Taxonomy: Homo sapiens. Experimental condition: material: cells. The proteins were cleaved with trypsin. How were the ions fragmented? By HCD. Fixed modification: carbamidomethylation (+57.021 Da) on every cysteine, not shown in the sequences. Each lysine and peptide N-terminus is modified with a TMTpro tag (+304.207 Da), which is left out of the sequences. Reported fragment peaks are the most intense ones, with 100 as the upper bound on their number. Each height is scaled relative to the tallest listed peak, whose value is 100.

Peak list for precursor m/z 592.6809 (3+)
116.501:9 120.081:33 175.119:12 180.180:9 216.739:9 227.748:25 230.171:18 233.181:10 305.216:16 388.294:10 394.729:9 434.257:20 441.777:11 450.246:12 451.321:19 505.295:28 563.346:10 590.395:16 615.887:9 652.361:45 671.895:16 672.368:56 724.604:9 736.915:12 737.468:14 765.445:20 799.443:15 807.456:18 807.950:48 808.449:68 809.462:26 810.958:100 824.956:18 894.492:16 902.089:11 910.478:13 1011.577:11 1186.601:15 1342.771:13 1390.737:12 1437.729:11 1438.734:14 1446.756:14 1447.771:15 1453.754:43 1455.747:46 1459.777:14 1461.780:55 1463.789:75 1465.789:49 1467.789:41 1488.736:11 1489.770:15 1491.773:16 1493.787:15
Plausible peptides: {"EAFLEQFRK": "99%"}
Modifications: only the fixed ones
Molecular formula: C70[13C]14H132N16[15N]4O21
Theoretical neutral mass: 1775.0227 Da
Precursor mass error: -1.0 ppm
Cleavages seen: 6 of 8
Protein: Tubulin gamma-1 chain (TUBG1, P23258)
Measured neutral mass: 1775.021 Da
Order not shown by the fragments: Q6-R8
Fragment assignments: 120.081 (Imm-F) | 305.216 (tag ion) | 434.257 (b(1)) | 441.777 (y(4)++) | 451.321 (y(1)) | 505.295 (b(2)) | 590.395 (y(2)-NH3) | 652.361 (b(3)) | 671.895 (y(8)++) | 737.468 (y(3)-NH3) | 765.445 (b(4)) | 894.492 (b(5)) | 1011.577 (y(5)) | 1342.771 (y(8))